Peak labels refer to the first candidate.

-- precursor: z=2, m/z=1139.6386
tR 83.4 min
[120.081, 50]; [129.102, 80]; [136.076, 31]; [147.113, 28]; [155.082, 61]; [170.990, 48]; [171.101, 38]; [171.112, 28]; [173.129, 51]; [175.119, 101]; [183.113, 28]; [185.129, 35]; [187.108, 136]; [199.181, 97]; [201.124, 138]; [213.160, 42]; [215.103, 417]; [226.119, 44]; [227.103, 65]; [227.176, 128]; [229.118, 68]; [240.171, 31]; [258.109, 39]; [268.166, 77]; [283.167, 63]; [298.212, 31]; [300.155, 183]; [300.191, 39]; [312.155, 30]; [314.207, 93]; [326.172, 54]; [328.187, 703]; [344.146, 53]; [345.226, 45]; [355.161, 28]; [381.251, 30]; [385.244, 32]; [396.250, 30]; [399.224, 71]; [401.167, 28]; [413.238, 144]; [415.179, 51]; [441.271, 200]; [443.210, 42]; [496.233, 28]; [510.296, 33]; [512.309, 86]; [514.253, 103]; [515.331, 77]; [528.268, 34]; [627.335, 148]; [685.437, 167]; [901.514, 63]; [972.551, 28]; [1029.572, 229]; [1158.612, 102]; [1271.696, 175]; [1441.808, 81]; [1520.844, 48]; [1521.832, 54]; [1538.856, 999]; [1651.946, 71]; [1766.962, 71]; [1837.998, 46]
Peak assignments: 155.082 internal-PG; 171.112 internal-GI; 175.119 y1; 185.129 internal-IA; 187.108 a2; 199.181 internal-II-CO; 201.124 internal-DI-CO; 213.160 internal-VI; 215.103 b2; 227.176 internal-II; 229.118 internal-DI; 258.109 internal-EGA; 268.166 internal-IPG; 298.212 internal-IIA; 300.155 internal-IAD; 300.191 a3; 326.172 internal-DIP; 328.187 b3; 345.226 y3; 381.251 internal-IPGI; 413.238 internal-IIAD; 441.271 b4; 510.296 internal-PGILE; 512.309 b5; 515.331 y5; 627.335 b6; 685.437 y7; 901.514 y9; 972.551 y10; 1029.572 y11; 1158.612 y12; 1271.696 y13; 1441.808 y15; 1520.844 y16-H2O; 1521.832 y16-NH3; 1538.856 y16; 1651.946 y17; 1766.962 y18; 1837.998 y19
Candidate sequences:
- DVIIADIPGILEGASEGIGLGIR, probability 99%
Chemical formula: C101H172N26O33
Monoisotopic mass: 2277.2580 Da
Precursor mass error: +2.0 ppm
Intensity explained: 82%
Residues whose order the peaks leave open: D1-V2, G9-I10, S15-E16, G17-I18, G19-L20, G21-I22

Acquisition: The specimen is from Treponema denticola ATCC 35405. The sample: strain: ATCC 35405. The sample was digested using trypsin. Instrument: Q Exactive (fragmentation by HCD).